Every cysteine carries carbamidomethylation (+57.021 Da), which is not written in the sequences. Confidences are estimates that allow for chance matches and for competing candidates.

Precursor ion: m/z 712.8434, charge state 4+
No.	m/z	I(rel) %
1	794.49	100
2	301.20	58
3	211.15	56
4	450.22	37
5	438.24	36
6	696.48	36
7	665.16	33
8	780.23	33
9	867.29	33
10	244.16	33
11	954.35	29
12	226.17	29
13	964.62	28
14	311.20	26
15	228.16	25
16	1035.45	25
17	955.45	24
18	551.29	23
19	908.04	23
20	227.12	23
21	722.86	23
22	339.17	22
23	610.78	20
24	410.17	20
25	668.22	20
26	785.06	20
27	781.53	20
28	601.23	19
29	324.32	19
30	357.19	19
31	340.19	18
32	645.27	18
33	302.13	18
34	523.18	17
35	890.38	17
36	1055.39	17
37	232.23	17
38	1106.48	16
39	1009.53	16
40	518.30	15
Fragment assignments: {"232.23": "y2", "244.16": "b3", "339.17": "b4-H2O", "357.19": "b4", "410.17": "b5-H2O", "450.22": "y4", "665.16": "y6", "696.48": "b14^2", "722.86": "b15-H2O^2", "780.23": "y7", "867.29": "y8", "954.35": "y9", "1035.45": "b21^2", "1055.39": "y10", "1106.48": "b11"}
Candidate peptides:
1. AATIAAEDILHDIGAISMTSSDSQAM(+15.99)GR, 0.90
Error: +2.3 ppm
Matched intensity: 36%
Protein: Urease subunit alpha (ureC, P77837)
Location: 342-369
Taxon: Bacillus subtilis
Stretches of unproven order: A1-T3, A5-H11, D12-G14, A15-M18, S23-Q24, A25-M26, G27-R28

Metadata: This one is from Bacillus subtilis subsp. subtilis NCIB 3610 = ATCC 6051 = DSM 10. The sample: strain: NCIB 3610; material: pellicle biofilm cells; time: 28 h. The peptides come from proteins digested with trypsin. Note that fragmentation was by HCD. Fragment masses are of low resolution, good to about 0.5 m/z.